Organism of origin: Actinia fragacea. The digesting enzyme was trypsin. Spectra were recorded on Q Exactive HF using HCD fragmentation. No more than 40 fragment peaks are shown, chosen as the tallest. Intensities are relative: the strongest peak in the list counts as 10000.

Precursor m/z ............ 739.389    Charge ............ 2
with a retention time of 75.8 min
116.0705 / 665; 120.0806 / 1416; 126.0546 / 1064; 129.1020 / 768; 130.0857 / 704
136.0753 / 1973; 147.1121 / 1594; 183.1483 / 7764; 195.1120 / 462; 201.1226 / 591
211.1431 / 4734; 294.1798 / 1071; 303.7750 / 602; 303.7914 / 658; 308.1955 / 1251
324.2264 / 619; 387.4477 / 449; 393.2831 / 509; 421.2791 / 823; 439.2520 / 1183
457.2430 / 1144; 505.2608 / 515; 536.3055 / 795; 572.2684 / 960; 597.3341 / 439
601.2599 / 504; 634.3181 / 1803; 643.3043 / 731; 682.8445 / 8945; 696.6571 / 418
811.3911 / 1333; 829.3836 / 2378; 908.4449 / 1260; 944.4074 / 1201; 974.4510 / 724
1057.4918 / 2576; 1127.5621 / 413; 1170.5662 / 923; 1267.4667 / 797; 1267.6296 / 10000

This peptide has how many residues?
12 residues in total.

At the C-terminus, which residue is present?
Lysine (K)

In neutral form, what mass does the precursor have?
Take the m/z, subtract 1.00728, multiply what remains by 2, and you get 1476.763 Da.

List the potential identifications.
LPPIIDWADYFK
Conf.: almost certain, 99%
Other candidates: none found

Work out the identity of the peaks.
immonium F 120.0806 | y1-18 129.1020 | y1-17 130.0857 | immonium Y 136.0753 | y1 147.1121 | a2 183.1483 | internal PP 195.1120 | b2 211.1431 | y2 294.1798 | b3 308.1955 | internal PII 324.2264 | a4 393.2831 | b4 421.2791 | internal PIID 439.2520 | y3 457.2430 | internal PPIID 536.3055 | y4 572.2684 | y10(2+) 634.3181 | y5 643.3043 | y11(2+) 682.8445 | y6 829.3836 | y7 944.4074 | y8 1057.4918 | y10 1267.6296